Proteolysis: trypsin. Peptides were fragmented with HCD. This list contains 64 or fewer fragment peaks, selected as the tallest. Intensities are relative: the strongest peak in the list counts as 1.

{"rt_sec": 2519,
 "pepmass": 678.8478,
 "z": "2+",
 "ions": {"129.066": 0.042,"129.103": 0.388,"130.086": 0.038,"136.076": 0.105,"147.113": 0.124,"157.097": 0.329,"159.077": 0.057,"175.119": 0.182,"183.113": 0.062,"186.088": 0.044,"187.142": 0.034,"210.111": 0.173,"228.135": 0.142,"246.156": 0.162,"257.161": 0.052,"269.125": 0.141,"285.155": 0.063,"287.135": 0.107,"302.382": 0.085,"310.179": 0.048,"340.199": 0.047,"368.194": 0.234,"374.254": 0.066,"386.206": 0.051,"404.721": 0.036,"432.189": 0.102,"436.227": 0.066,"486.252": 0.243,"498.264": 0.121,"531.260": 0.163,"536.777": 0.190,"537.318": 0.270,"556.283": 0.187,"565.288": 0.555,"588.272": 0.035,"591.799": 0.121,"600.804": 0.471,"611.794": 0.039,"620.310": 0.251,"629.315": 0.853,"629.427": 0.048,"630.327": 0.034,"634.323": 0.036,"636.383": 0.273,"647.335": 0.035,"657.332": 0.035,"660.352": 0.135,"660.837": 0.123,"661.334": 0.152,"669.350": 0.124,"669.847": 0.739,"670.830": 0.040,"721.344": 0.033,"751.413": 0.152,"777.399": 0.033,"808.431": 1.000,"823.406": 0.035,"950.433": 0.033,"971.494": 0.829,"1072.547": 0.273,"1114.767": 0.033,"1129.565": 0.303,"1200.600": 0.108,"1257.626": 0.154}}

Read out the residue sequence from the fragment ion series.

The precursor ion (m/z 678.8478, charge 2+) has a neutral mass of 1355.681 Da.

y ladder (C-terminus first), start = water + proton (19.018):
y1 175.119: +156.101 = R
y2 246.156: +71.037 = A
y3 374.254: +128.098 = K
y4 537.318: +163.064 = Y
y5 636.383: +99.065 = V
y6 751.413: +115.030 = D
y7 808.431: +57.018 = G
y8 971.494: +163.063 = Y
y9 1072.547: +101.053 = T
y10 1129.565: +57.018 = G
y11 1200.600: +71.035 = A
y12 1257.626: +57.026 = G
From the end of the y ladder to the whole peptide (MH+): 99.06 = V

From a start of one proton (1.007), the b ions read from the N-terminal end:
b? 157.097: +156.090 = tentatively R, or G + V, order unknown
b? 228.135: +71.038 = A
b? 285.155: +57.020 = G
b? 386.206: +101.051 = T

The peptide VGAGTYGDVYKAR is the match, with a theoretical mass of 1355.683 Da.

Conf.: high
Matched peaks:
- 129.066: internal-GA
- 129.103: a2
- 136.076: Y immonium
- 157.097: b2
- 159.077: internal-GT
- 175.119: y1
- 186.088: internal-GAG
- 228.135: b3
- 246.156: y2
- 257.161: a4
- 285.155: b4
- 287.135: internal-GAGT
- 368.194: b5-H2O
- 374.254: y3
- 386.206: b5
- 404.721: y7^2
- 486.252: y8^2
- 531.260: b6-H2O
- 536.777: y9^2
- 537.318: y4
- 556.283: b11^2
- 565.288: y10^2
- 588.272: b7-H2O
- 591.799: b12^2
- 600.804: y11^2
- 620.310: y12-H2O^2
- 629.315: y12^2
- 636.383: y5
- 669.847: p-H2O^2
- 751.413: y6
- 808.431: y7
- 971.494: y8
- 1072.547: y9
- 1129.565: y10
- 1200.600: y11
- 1257.626: y12